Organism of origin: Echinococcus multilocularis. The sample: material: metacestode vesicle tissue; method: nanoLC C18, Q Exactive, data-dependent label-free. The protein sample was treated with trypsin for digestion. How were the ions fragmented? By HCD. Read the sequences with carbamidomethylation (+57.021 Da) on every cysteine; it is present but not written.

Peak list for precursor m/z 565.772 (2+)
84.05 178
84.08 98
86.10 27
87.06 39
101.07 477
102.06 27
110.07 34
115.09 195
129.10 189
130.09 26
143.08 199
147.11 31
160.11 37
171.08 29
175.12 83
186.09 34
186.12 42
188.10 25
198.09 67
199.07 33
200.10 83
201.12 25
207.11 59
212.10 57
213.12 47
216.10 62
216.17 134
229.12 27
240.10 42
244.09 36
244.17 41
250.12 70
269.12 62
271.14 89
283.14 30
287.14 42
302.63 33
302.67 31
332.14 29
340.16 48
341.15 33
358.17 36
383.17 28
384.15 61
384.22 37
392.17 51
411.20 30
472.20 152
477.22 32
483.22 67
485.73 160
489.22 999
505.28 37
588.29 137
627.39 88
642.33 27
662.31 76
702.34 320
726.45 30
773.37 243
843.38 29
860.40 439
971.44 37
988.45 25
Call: AAQSANVPGCR
Confidence: confident
Mods: only the fixed ones
Formula: C44H75N17O16S
Share of listed intensity explained: 72%
Backbone bonds with an ion: 8 of 10
Neutral mass: 1129.529 Da
Stretches of unproven order: G9-C10
Peak labels:
  84.05 imm(Q-17)
  87.06 imm(N)
  101.07 imm(Q)
  115.09 a2
  143.08 b2
  175.12 y1
  186.09 AN internal
  188.10 QS-28 internal
  198.09 QS-18 internal
  200.10 AQ internal
  216.10 QS internal
  269.12 AQS-18 internal
  271.14 b3
  287.14 AQS internal
  340.16 b4-18
  341.15 b4-17
  358.17 b4
  392.17 y3
  411.20 b5-18
  472.20 y4-17
  485.73 y9-18^2+
  489.22 y4
  588.29 y5
  702.34 y6
  773.37 y7
  843.38 y8-17
  860.40 y8
  971.44 y9-17
  988.45 y9